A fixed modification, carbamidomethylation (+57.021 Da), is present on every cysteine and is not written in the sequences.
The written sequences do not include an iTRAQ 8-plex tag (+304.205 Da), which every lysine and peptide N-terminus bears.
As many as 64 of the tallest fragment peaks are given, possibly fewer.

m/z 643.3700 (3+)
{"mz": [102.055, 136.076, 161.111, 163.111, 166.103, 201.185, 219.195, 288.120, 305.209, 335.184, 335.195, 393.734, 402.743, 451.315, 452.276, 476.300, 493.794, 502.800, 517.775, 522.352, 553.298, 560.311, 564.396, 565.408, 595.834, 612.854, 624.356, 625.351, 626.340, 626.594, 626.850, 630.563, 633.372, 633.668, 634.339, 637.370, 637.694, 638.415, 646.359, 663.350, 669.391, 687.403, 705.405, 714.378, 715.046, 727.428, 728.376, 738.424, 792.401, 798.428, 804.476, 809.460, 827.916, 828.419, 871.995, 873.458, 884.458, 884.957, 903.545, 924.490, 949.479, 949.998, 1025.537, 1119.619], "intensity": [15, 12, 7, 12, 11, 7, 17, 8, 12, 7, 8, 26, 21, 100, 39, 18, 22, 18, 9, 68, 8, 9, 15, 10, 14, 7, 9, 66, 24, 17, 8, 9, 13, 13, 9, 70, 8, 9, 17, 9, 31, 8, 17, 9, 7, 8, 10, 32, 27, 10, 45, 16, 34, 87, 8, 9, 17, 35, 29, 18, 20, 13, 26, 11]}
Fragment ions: 451.315 y1+ +K, 522.352 y2+ +A, 637.370 y3+ +D, 738.424 y4+ +T, 809.460 y5+ +A, 924.490 y6+ +N(+0.98), 1025.537 y7+ +T, 705.405 b4+, 804.476 b5+ +V, 903.545 b6+ +V, 1119.619 b8+ +TN(+0.98), 687.403 b4-H2O+, 637.694 precursor-NH3+++, 288.120 internal TN(+0.98)A, 102.055 immonium E, 305.209 tag ion
Shortlist:
  GLETVVTN(+0.98)ATDAK, 99%
Modifications: deamidation on N8
Molecular formula: C69[13C]14H142N20[15N]2O29
Bond coverage: 9 of 12
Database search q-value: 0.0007
Source protein: CCT-theta (PTTT1_LOCUS34590, A0A8J9S9C1)
Protein's organism: Phaeodactylum tricornutum
Measured neutral mass: 1927.088 Da
Residues the ladder does not order: G1-T4

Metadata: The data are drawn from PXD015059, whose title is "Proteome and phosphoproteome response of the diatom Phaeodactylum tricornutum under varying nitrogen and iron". Sample origin: Phaeodactylum tricornutum. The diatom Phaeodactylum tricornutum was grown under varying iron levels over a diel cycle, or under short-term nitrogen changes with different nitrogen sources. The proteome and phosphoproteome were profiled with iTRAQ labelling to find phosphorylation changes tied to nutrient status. The sample: material: cells. Enzyme used for proteolysis: trypsin. Instrument of acquisition: LTQ Orbitrap Velos.